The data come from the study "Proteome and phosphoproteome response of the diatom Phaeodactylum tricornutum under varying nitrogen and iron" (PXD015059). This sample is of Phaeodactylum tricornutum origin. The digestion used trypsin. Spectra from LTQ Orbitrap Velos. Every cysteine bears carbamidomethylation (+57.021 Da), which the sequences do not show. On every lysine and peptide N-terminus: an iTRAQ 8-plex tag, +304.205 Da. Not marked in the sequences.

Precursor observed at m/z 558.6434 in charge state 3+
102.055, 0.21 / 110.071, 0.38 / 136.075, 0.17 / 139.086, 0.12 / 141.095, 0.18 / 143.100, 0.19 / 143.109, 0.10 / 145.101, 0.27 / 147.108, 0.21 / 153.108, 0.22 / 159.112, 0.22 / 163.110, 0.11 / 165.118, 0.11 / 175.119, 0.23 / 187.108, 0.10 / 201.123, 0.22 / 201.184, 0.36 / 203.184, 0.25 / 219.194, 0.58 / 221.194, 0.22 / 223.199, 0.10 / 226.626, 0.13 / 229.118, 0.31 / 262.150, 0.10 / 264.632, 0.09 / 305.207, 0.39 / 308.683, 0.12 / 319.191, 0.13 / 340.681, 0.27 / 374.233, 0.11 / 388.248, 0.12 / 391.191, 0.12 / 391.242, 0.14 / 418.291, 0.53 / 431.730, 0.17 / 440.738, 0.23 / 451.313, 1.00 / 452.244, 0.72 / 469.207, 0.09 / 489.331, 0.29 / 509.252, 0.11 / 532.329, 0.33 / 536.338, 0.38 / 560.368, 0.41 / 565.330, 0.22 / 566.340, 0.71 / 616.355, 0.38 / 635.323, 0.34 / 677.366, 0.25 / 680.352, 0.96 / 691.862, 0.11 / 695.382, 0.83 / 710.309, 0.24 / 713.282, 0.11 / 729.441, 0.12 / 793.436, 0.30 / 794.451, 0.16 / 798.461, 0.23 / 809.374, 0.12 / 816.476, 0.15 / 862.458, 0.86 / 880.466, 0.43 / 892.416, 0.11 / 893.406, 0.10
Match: M(+15.99)LDLSVEDK
P(correct): 99%
Close rivals: -
Chemical formula: C58[13C]14H124N16[15N]2O24S
Monoisotopic mass: 1672.9167 Da
Error: -5.0 ppm
Cleavages seen: 8 of 8
Organism: Phaeodactylum tricornutum
Observed mass: 1672.908 Da
Residues whose order the peaks leave open: none
Peak identities:
102.055, 0.21 imm. E / 110.071, 0.38 unassigned / 136.075, 0.17 unassigned / 139.086, 0.12 unassigned / 141.095, 0.18 unassigned / 143.100, 0.19 unassigned / 143.109, 0.10 unassigned / 145.101, 0.27 unassigned / 147.108, 0.21 unassigned / 153.108, 0.22 unassigned / 159.112, 0.22 unassigned / 163.110, 0.11 unassigned / 165.118, 0.11 unassigned / 175.119, 0.23 unassigned / 187.108, 0.10 unassigned / 201.123, 0.22 unassigned / 201.184, 0.36 unassigned / 203.184, 0.25 unassigned / 219.194, 0.58 unassigned / 221.194, 0.22 unassigned / 223.199, 0.10 unassigned / 226.626, 0.13 unassigned / 229.118, 0.31 unassigned / 262.150, 0.10 unassigned / 264.632, 0.09 unassigned / 305.207, 0.39 unassigned / 308.683, 0.12 unassigned / 319.191, 0.13 unassigned / 340.681, 0.27 unassigned / 374.233, 0.11 unassigned / 388.248, 0.12 unassigned / 391.191, 0.12 unassigned / 391.242, 0.14 unassigned / 418.291, 0.53 unassigned / 431.730, 0.17 unassigned / 440.738, 0.23 unassigned / 451.313, 1.00 y1 / 452.244, 0.72 b1 / 469.207, 0.09 unassigned / 489.331, 0.29 unassigned / 509.252, 0.11 unassigned / 532.329, 0.33 unassigned / 536.338, 0.38 unassigned / 560.368, 0.41 unassigned / 565.330, 0.22 b2 / 566.340, 0.71 y2 / 616.355, 0.38 b3-CH4SO / 635.323, 0.34 unassigned / 677.366, 0.25 y3-H2O / 680.352, 0.96 b3 / 691.862, 0.11 unassigned / 695.382, 0.83 y3 / 710.309, 0.24 unassigned / 713.282, 0.11 unassigned / 729.441, 0.12 b4-CH4SO / 793.436, 0.30 b4 / 794.451, 0.16 y4 / 798.461, 0.23 unassigned / 809.374, 0.12 unassigned / 816.476, 0.15 unassigned / 862.458, 0.86 b5-H2O / 880.466, 0.43 b5 / 892.416, 0.11 unassigned / 893.406, 0.10 unassigned